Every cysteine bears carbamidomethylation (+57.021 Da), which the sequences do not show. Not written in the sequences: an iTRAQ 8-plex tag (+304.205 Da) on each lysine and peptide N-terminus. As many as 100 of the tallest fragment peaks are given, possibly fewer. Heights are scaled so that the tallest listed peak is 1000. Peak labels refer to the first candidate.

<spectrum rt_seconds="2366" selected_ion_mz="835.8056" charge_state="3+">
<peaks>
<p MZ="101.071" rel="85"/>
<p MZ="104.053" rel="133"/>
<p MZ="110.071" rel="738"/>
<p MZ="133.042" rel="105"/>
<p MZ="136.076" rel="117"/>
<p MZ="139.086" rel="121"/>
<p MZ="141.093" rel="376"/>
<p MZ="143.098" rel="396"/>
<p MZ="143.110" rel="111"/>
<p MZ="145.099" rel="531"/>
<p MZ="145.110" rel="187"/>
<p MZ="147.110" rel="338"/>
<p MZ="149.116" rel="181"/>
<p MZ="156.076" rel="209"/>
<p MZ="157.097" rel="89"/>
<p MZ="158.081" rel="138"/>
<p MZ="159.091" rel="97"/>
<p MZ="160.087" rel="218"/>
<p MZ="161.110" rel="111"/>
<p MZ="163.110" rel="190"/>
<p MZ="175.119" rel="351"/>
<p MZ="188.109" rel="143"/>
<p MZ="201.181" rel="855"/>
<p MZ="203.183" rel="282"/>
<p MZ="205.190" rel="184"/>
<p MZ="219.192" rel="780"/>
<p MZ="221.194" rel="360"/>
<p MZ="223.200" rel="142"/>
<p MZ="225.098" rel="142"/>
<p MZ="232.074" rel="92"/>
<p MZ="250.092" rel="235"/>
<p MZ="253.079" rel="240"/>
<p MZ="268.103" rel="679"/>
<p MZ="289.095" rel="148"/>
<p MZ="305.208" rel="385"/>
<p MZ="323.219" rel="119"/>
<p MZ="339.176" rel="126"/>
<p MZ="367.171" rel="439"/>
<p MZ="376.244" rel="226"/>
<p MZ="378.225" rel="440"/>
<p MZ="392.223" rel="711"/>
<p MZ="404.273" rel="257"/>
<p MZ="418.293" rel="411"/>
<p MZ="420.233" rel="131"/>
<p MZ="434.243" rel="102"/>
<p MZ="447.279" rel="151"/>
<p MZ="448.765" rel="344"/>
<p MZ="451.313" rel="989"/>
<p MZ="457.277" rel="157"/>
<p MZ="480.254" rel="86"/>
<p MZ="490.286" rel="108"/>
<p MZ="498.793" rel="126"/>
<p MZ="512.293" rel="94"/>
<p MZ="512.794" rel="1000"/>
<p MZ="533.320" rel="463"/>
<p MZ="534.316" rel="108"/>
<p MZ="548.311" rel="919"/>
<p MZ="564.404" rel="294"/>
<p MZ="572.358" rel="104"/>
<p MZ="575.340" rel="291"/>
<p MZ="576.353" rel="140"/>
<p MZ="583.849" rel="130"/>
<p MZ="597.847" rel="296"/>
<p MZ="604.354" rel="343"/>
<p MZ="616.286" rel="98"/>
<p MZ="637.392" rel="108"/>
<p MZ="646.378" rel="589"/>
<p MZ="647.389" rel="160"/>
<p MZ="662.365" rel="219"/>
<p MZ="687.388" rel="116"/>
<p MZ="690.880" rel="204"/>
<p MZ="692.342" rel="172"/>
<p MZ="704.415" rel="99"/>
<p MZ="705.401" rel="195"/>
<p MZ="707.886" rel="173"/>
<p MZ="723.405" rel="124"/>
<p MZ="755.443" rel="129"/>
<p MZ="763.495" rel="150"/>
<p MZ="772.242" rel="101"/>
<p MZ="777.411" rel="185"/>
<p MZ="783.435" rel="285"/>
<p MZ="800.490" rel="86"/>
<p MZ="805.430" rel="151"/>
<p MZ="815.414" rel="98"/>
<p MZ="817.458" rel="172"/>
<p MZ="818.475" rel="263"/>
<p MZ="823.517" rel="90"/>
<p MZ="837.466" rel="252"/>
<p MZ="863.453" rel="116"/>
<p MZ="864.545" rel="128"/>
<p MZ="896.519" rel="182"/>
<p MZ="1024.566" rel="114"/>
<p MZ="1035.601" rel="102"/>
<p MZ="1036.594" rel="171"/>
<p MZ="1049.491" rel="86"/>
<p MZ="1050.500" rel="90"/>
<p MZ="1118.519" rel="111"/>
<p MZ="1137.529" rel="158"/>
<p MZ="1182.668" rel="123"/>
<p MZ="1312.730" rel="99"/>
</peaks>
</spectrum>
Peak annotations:
* 451.313 = y1
* 564.404 = y2
* 763.495 = y4
* 864.545 = y5
* 1182.668 = y8
* 805.430 = y12(2+)
* 376.244 = b1
* 447.279 = b2
* 575.340 = b3
* 646.378 = b4
* 783.435 = b5
* 392.223 = b5(2+)
* 896.519 = b6
* 448.765 = b6(2+)
* 1024.566 = b7
* 512.794 = b7(2+)
* 548.311 = b8(2+)
* 597.847 = b9(2+)
* 662.365 = b10(2+)
* 690.880 = b11(2+)
* 863.453 = b14-NH3(2+)
* 755.443 = a5
* 101.071 = imm(Q)
* 110.071 = imm(H)
* 305.208 = tag ion
Match: AAQAHLQAVEGFNTAQLK
How sure: 0.99
PTMs: only the fixed ones
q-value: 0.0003
Protein: Beta-thymosin 3 (C7M84_021315, A0A423U8V3)

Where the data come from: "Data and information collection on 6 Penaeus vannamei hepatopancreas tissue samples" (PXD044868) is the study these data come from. Sample source (organism): Penaeus vannamei. Sample conditions: material: hepatopancreas; treatment: white spot syndrome virus infection; time: 12 h post infection. Protease used: trypsin. MS used: Q Exactive HF.